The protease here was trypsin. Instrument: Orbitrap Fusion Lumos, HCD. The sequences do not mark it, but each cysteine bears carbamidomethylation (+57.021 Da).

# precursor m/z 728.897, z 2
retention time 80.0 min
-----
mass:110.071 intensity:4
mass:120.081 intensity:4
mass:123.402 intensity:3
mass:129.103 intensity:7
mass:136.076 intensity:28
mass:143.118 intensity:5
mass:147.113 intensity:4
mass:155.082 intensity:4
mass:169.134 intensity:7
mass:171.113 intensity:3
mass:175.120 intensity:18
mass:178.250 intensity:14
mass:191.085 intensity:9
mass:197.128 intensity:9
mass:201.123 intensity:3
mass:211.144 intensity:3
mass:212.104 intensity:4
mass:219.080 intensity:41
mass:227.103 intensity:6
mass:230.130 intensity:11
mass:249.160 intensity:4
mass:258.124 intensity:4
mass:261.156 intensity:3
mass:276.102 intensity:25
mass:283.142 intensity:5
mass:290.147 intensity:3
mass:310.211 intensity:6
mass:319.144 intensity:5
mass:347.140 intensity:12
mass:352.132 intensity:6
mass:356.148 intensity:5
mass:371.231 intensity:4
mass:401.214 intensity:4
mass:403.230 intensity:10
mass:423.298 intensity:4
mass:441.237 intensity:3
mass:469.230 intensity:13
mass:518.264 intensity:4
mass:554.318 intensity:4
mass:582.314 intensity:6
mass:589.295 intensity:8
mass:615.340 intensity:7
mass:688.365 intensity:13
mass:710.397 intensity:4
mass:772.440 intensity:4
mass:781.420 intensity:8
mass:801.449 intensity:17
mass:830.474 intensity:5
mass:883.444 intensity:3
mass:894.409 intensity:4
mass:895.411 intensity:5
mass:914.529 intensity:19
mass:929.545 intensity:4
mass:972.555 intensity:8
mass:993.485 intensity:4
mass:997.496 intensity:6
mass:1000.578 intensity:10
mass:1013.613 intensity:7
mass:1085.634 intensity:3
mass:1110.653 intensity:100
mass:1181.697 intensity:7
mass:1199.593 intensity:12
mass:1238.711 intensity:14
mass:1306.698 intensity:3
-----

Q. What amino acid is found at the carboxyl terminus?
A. It is arginine (R).

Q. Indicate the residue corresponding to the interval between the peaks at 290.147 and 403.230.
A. The gap is 113.083, which matches leucine or isoleucine (L/I), residue mass 113.084.

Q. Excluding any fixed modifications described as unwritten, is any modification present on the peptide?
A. Yes. Reportable: oxidation on M1.

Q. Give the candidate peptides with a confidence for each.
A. M[+15.9949]AGAPVLLVADIDR, high

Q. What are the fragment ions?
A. y1 at 175.120, y2 at 290.147, y3 at 403.230, y4 at 518.264, y5 at 589.295, y6 at 688.365, y7 at 801.449, y8 at 914.529, y9 at 1013.613, y10 at 1110.653, y11 at 1181.697, y12 at 1238.711, b2 at 219.080, b3 at 276.102, b4 at 347.140, b2-CH4SO at 155.082, b3-CH4SO at 212.104, b4-CH4SO at 283.142, a2 at 191.085, a4 at 319.144, internal VA-CO at 143.118, internal PV-CO at 169.134, internal VA at 171.113, internal PV at 197.128, internal PVL at 310.211, internal PVLL at 423.298
Further peaks fit a co-eluting peptide: GMYILGENPVLTDPDVSHVK (3+), giving y1 at 147.113, b3 at 352.132, y7 at 781.420, y9 at 997.496, y12 at 1306.698